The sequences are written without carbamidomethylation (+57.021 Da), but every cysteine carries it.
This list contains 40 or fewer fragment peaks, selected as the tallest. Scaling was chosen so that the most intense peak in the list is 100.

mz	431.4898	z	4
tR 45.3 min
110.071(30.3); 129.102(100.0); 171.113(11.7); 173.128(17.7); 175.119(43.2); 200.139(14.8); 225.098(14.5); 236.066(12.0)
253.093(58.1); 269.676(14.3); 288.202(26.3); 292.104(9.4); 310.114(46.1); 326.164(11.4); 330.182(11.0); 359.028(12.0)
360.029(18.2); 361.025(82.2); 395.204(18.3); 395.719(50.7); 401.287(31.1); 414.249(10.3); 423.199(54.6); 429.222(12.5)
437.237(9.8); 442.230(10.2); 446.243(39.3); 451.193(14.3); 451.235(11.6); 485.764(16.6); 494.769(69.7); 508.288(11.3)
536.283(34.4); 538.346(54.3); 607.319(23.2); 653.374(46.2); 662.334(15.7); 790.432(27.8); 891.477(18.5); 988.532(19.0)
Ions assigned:
- y1 +R, 175.119
- y2 +I, 288.202
- y3 +I, 401.287
- y4 +H, 538.346
- y4(2+), 269.676
- y5 +D, 653.374
- y6 +H, 790.432
- y6(2+), 395.719
- y7 +T, 891.477
- y7(2+), 446.243
- y8 +P, 988.532
- y8(2+), 494.769
- y8(3+), 330.182
- b2 +DH, 253.093
- b3 +G, 310.114
- b4 +L, 423.199
- b5 +L, 536.283
- b6 +A, 607.319
- y7-18(2+), 437.237
- y8-18(2+), 485.764
- b3-18, 292.104
- a2, 225.098
- a4, 395.204
- a5, 508.288
- internal-GL, 171.113
- internal-AK, 200.139
- internal-PTHD, 451.193
- Imm-H, 110.071
Candidates, best first:
- DHGLLAKPTHDHIIR - firm, 99%
Mods: none
Calculated monoisotopic mass: 1721.9325 Da
Precursor mass error: -1.4 ppm
Protein: Ornithine aminotransferase (CAR2, P07991)
Position in protein: 384-398
Taxon: Saccharomyces cerevisiae
Measured neutral mass: 1721.930 Da

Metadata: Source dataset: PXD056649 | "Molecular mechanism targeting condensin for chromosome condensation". In terms of species, the sample is from Saccharomyces cerevisiae. Conditions of this sample: material: recombinant full-length Sgo1 with condensin holo-complex; treatment: BS3 crosslinking; extract: gel band, GluC then trypsin digest. Proteins were digested with trypsin. Note that the instrument was Orbitrap Fusion Lumos.